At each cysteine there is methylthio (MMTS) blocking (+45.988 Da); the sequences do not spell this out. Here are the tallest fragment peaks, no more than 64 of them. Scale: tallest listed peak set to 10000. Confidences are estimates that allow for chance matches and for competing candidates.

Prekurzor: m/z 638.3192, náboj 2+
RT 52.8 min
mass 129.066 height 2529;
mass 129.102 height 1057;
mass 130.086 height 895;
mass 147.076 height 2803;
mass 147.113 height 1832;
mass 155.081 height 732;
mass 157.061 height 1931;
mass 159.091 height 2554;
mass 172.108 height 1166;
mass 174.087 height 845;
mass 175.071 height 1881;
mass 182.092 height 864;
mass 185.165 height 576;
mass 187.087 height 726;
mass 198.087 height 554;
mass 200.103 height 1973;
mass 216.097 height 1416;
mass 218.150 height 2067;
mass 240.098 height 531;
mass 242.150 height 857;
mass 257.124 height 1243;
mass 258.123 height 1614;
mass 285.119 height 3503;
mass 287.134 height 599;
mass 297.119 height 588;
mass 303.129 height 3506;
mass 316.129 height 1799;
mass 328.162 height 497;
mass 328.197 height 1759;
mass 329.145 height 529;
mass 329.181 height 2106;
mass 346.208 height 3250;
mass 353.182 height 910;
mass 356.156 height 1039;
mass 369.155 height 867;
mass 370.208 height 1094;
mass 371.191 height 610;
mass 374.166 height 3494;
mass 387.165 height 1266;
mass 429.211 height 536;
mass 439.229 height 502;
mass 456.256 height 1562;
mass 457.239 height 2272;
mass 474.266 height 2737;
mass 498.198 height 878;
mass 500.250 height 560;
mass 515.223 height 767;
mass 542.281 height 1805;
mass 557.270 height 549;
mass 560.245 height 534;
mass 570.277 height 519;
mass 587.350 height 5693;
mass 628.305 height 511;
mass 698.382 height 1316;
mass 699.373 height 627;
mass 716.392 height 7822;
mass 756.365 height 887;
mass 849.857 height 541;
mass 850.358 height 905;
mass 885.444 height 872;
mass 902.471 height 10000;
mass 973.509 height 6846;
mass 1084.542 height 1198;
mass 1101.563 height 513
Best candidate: SSQAWELQQAK
Est. probability: 99%
Elemental formula: C55H86N16O19
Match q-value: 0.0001
Measured neutral mass: 1274.624 Da
Residues whose order the peaks leave open: none
Ion assignments:
* 147.11 = y1
* 218.15 = y2
* 346.21 = y3
* 474.27 = y4
* 587.35 = y5
* 716.39 = y6
* 902.47 = y7
* 973.51 = y8
* 1101.56 = y9
* 175.07 = b2
* 303.13 = b3
* 374.17 = b4
* 560.25 = b5
* 129.10 = y1-18
* 130.09 = y1-17
* 328.20 = y3-18
* 329.18 = y3-17
* 456.26 = y4-18
* 457.24 = y4-17
* 698.38 = y6-18
* 885.44 = y7-17
* 1084.54 = y9-17
* 542.28 = y9-18^2+
* 157.06 = b2-18
* 285.12 = b3-18
* 356.16 = b4-18
* 147.08 = a2
* 172.11 = int QA-28
* 198.09 = int SQ-18
* 200.10 = int QA
* 216.10 = int SQ
* 242.15 = int LQ
* 257.12 = int QQ
* 258.12 = int AW
* 287.13 = int SQA
* 316.13 = int WE
* 328.16 = int QQA
* 353.18 = int ELQ-18
* 369.16 = int AWE-18
* 370.21 = int LQQ
* 371.19 = int ELQ
* 387.17 = int AWE
* 429.21 = int WEL
* 500.25 = int AWEL
* 515.22 = int QAWE
* 557.27 = int WELQ
* 159.09 = imm(W)

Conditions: The sample is from Marchantia polymorpha. Cleaved with trypsin. The spectra come from Orbitrap Exploris 480, and fragmentation was by HCD.